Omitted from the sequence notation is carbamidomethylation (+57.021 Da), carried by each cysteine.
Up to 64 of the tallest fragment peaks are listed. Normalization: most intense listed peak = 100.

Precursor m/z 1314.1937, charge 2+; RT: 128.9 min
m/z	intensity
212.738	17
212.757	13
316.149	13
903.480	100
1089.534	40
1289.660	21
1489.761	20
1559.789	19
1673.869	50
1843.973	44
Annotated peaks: 316.149 b3, 903.480 y8, 1089.534 y10, 1289.660 y12, 1559.789 y15
Plausible peptides:
- TVDIGEAVGIIAAQSIGEPGTQLTMR	60%

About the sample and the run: Species: Microbacterium sp. Shotgun proteomics of the bacterium Microbacterium sp. Viu2A exposed to 10 µM uranyl nitrate versus an unexposed control. Cells were sampled 30 min, 4 h and 24 h after exposure, and proteins were identified against a database derived from the strain's complete genome. Recorded for this sample: strain: Viu2A. Digestion of the proteins employed trypsin. The measurements were made on Q Exactive HF.